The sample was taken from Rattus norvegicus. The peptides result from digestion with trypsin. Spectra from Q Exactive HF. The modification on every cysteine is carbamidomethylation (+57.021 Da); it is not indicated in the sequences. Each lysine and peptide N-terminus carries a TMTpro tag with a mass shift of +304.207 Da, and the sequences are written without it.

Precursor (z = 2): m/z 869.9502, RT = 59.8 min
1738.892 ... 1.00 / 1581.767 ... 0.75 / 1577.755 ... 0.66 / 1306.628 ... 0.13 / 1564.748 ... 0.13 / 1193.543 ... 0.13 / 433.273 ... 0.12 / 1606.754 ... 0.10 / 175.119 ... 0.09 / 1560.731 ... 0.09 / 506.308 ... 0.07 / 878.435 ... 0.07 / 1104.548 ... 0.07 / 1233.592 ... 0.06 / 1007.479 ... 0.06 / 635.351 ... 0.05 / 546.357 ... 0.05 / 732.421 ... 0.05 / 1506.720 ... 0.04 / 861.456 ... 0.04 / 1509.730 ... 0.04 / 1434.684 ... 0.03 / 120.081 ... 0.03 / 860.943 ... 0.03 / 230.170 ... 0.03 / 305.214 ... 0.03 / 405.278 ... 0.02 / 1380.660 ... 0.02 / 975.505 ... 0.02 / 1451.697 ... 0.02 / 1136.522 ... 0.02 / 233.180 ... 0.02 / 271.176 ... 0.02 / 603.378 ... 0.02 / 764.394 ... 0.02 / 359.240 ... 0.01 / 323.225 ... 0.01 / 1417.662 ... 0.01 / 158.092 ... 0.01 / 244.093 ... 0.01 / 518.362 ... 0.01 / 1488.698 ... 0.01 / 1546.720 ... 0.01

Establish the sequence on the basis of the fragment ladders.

Since the precursor at m/z 869.9502 has charge 2+, its neutral mass is 1737.886 Da.

y ladder, read from the C-terminal end, beginning with water plus a proton (19.018):
y1 175.119: +156.101 = R
y3 359.240: +184.121 = possibly A + L/I
y4 506.308: +147.068 = F
y5 635.351: +129.043 = E
y6 764.394: +129.043 = E
y7 878.435: +114.041 = N
y8 1007.479: +129.044 = E
y9 1136.522: +129.043 = E
y10 1193.543: +57.021 = G
y11 1306.628: +113.085 = L/I
Last y ion to whole peptide (MH+): 432.27 = Q with the terminal +304.21

b series, read from the N-terminus, beginning at a proton (1.007):
b1 433.273: +432.266 = Q with the terminal +304.21
b2 546.357: +113.084 = L/I
b3 603.378: +57.021 = G
b4 732.421: +129.043 = E
b5 861.456: +129.035 = E
b6 975.505: +114.049 = N
b7 1104.548: +129.043 = E
b8 1233.592: +129.044 = E
b9 1380.660: +147.068 = F
b10 1451.697: +71.037 = A
From: last b ion; to: whole peptide (MH+ - H2O); difference: 269.19 = possibly L/I + R

Across the two ladders, b 1451.697 to the complement of y 175.119: 113.08 = L/I

Matched peptide: QLGEENEEFALR. Calculated mass: 1737.886 Da. These steps cannot tell L from I.

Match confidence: 0.99
Peak labels: immonium F 120.08; y1-NH3+ 158.09; y1+ 175.12; y2-NH3+ 271.18; cleaved tag 305.21; y3+ 359.24; a1+ 405.28; b1+ 433.27; y4+ 506.31; a2+ 518.36; b2+ 546.36; b3+ 603.38; y5+ 635.35; b4+ 732.42; y6+ 764.39; parent-H2O++ 860.94; b5+ 861.46; y7+ 878.44; b6+ 975.51; y8+ 1007.48; b7+ 1104.55; y9+ 1136.52; y10+ 1193.54; b8+ 1233.59; y11+ 1306.63; b9+ 1380.66; b10+ 1451.70; parent+ 1738.89